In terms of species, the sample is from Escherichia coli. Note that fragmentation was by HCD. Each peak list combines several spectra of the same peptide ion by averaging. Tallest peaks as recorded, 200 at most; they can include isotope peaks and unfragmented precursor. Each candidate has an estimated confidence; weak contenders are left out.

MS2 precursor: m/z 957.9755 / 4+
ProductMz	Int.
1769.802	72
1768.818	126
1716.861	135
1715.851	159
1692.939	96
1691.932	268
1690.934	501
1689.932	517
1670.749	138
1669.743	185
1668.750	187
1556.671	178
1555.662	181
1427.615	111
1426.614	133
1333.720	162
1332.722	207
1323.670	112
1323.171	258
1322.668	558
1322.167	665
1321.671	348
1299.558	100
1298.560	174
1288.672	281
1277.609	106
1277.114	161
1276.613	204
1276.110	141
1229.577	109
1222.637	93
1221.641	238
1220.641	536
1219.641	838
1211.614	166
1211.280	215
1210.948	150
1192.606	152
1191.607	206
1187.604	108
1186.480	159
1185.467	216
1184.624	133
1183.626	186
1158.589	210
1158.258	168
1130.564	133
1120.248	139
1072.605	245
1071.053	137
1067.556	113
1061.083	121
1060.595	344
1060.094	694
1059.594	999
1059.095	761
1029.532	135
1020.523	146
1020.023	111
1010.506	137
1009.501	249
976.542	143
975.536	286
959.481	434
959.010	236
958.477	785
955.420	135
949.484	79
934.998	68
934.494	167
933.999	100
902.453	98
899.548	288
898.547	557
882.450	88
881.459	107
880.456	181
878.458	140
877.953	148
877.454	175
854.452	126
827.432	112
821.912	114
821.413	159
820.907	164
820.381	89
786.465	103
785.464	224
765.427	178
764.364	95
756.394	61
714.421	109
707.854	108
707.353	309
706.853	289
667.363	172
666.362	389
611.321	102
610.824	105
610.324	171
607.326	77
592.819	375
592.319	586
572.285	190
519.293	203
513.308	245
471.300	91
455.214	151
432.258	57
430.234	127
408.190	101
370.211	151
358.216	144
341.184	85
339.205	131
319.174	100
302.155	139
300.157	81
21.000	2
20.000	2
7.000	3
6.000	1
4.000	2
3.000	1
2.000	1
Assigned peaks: b7 at 666.362, y9 at 1185.467, y22^2 iso1 at 1276.613, y4 at 572.285, y13 at 1668.750, y13 iso1 at 1669.743, b17-17^2 at 880.456, y12 at 1555.662, y12 iso1 at 1556.671, y10 at 1298.560, b7 iso1 at 667.363, y22^2 iso2 at 1277.114, y9 iso1 at 1186.480, b3 at 370.211, y22^2 at 1276.110, y13 iso2 at 1670.749, y7 at 955.420, y11 at 1426.614, y11 iso1 at 1427.615, y22^2 iso3 at 1277.609, y10 iso1 at 1299.558
Assignment: LQQAGPAWIQGKPAGSWATLVLEQIDDMHDYYAR 75%; LQQAGPAWIQGKPAGSWATLVLEQIDN(deam)MHDYYAR 15%